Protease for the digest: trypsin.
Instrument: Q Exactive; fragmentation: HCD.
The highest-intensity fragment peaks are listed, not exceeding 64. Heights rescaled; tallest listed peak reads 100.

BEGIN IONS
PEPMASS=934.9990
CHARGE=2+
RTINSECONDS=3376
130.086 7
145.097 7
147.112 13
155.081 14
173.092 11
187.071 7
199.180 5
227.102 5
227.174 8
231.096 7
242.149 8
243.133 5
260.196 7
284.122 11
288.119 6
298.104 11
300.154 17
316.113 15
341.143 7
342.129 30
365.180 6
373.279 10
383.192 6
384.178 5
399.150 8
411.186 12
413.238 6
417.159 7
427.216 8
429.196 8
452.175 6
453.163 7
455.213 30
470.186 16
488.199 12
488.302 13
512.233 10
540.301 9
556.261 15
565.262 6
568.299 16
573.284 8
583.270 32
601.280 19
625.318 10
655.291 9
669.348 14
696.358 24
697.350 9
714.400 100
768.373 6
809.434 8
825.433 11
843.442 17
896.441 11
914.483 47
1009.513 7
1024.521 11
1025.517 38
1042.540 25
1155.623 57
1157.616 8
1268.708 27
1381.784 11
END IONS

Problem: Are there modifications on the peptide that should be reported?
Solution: No, none to report.

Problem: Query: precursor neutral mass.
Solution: 1867.983 Da, from (m/z − 1.00728) × 2.

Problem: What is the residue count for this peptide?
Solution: 17 residues in total.

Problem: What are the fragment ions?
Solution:
147.112 y1
260.196 y2
373.279 y3
488.302 y4
714.400 y6
843.442 y7
914.483 y8
1042.540 y9
1155.623 y10
1268.708 y11
1381.784 y12
173.092 b2
488.199 b5
601.280 b6
130.086 y1-NH3
825.433 y7-H2O
1024.521 y9-H2O
1025.517 y9-NH3
155.081 b2-H2O
284.122 b3-H2O
341.143 b4-H2O
470.186 b5-H2O
583.270 b6-H2O
696.358 b7-H2O
809.434 b8-H2O
1009.513 b10-NH3
145.097 a2
573.284 a6
187.071 internal EG
199.180 internal LL-CO
227.102 internal EP
227.174 internal LL
231.096 internal TE
242.149 internal LQ
243.133 internal EL
288.119 internal TEG
298.104 internal EGE-H2O
300.154 internal GEL
316.113 internal EGE
342.129 internal PED
413.238 internal GELL
417.159 internal TEGE
429.196 internal EGEL
455.213 internal PEDL
568.299 internal PEDLI

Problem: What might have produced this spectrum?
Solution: ATEGELLLQAEPEDLIK
Conf.: 0.99
Competing matches: nothing close

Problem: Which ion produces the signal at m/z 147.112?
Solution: The peak at m/z 147.112 belongs to y1, i.e. the last residue (K), charge 1+.

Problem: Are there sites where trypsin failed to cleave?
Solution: There are none.